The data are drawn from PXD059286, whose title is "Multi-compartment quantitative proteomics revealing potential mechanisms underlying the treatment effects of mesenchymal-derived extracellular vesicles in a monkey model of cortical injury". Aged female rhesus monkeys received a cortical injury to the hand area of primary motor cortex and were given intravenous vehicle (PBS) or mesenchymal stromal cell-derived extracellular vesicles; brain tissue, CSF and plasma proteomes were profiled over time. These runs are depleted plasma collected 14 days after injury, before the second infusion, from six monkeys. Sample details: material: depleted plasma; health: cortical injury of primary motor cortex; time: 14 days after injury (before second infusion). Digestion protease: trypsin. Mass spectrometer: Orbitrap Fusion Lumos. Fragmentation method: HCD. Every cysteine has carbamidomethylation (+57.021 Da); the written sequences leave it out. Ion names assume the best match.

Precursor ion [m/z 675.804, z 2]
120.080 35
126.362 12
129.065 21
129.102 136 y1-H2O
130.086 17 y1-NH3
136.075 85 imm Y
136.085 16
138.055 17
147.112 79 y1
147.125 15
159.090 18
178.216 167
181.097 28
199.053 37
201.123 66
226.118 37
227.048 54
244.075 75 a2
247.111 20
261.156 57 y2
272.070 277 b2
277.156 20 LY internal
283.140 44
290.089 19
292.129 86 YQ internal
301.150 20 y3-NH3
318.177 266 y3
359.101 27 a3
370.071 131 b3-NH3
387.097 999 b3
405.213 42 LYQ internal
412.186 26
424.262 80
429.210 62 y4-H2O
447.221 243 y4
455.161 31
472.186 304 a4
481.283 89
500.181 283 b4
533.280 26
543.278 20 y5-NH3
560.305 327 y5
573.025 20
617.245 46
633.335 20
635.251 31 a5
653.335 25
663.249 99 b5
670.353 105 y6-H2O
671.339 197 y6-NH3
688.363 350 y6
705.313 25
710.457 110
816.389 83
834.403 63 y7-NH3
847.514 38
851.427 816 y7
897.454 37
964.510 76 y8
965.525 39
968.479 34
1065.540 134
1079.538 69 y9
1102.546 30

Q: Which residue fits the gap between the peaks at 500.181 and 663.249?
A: The step is 163.068; tyrosine (Y) has residue mass 163.063 and matches it.

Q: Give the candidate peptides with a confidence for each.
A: CQ[Ammonia-loss]DLYQLEGNK, 90%

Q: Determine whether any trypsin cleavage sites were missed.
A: None were missed.